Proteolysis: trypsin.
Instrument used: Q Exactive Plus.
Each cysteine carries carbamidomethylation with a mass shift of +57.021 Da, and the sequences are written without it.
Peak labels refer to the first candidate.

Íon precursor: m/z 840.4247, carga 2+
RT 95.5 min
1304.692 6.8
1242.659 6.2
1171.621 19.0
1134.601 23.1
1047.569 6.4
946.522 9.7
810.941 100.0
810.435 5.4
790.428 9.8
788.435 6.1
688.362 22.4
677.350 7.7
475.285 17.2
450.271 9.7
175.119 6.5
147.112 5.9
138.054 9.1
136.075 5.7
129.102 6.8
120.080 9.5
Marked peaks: 129.10 -> y1-H2O, 147.11 -> y1, 475.29 -> y4, 677.35 -> y6, 790.43 -> y7, 946.52 -> y9, 1047.57 -> y10, 1134.60 -> y11, 1304.69 -> y13
Candidate peptides:
1. MPM(ox)GLSTGVISDSQIK - 0.60
2. M(ox)PMGLSTGVISDSQIK - 0.40
Localization is not certain.